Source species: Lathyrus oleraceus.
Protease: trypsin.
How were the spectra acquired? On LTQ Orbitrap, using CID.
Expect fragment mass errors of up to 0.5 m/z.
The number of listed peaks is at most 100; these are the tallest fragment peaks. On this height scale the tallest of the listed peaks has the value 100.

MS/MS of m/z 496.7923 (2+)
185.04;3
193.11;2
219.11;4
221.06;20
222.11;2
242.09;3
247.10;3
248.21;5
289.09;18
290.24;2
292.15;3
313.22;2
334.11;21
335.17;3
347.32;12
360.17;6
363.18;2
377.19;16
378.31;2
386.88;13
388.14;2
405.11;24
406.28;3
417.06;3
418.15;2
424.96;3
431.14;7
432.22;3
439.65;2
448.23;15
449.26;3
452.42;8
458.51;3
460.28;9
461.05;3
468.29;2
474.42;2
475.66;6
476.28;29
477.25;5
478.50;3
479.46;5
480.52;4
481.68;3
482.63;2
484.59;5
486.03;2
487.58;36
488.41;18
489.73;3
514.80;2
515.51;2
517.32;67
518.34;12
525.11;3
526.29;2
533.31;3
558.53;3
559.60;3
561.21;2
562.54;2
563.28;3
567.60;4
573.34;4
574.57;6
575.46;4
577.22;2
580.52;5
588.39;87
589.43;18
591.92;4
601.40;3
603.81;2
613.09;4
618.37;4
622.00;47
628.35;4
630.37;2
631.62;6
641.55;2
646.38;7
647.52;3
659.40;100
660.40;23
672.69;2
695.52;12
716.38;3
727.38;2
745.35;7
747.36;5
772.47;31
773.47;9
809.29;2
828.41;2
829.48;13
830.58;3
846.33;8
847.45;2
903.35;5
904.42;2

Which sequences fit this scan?
1. YGLAAGIVTK	99%

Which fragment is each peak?
248.21 (y2), 347.32 (y3), 460.28 (y4), 517.32 (y5), 588.39 (y6), 659.40 (y7), 772.47 (y8), 386.88 (y8 2+), 829.48 (y9), 221.06 (b2), 334.11 (b3), 405.11 (b4), 476.28 (b5), 533.31 (b6), 646.38 (b7), 745.35 (b8), 628.35 (b7-H2O), 727.38 (b8-H2O), 828.41 (b9-H2O), 193.11 (a2), 377.19 (a4), 448.23 (a5), 487.58 (precursor-H2O 2+), 406.28 (b4 iso1), 477.25 (b5 iso1), 518.34 (y5 iso1), 589.43 (y6 iso1), 647.52 (b7 iso1), 660.40 (y7 iso1), 773.47 (y8 iso1), 830.58 (y9 iso1)

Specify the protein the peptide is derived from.
Aldehyde dehydrogenase 1 (KIW84_011059, A0A9D4YQ55, Pisum sativum), residues 450 to 459 (shared; other genes: 4).

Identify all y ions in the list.
y2, y3, y4, y5, y6, y7, y8 and y9.

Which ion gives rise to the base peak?
The signal at m/z 659.40 is annotated y7: the last 7 residues (AAGIVTK), charge 1+.

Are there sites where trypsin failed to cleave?
No, none.